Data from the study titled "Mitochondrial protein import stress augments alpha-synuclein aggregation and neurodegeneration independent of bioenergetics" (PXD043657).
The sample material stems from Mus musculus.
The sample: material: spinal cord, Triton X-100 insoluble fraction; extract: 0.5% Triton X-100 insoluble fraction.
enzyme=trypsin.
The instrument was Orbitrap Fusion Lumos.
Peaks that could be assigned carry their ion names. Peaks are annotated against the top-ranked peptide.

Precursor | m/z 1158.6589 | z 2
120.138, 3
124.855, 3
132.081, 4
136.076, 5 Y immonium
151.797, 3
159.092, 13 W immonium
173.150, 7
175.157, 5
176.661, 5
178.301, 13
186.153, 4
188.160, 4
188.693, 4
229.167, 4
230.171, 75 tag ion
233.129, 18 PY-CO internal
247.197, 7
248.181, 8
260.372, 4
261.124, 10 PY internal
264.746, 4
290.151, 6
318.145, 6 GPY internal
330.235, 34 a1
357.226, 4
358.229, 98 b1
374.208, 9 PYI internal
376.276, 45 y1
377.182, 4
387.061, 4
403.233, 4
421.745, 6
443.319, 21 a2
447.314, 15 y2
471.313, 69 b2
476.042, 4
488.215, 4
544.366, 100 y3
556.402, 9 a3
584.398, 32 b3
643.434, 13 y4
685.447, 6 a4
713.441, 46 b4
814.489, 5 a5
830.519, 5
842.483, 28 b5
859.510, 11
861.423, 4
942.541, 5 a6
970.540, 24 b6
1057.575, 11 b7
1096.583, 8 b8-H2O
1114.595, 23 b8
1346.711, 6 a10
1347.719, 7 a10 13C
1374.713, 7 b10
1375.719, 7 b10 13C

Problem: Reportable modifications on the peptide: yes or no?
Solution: Yes, this peptide carries a TMT 6/10/11-plex tag on the N-terminus and a TMT 6/10/11-plex tag on K16.

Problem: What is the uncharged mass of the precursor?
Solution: Computed: 2315.303 Da. Method: (m/z − 1.00728) × 2.

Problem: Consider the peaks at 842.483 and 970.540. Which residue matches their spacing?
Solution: The spacing comes out at 128.057. That corresponds to glutamine (Q), residue mass 128.059.

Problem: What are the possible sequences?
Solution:
- (tmt)-QIIEEQSGPYIWVPAK(tmt) (prob. 99%)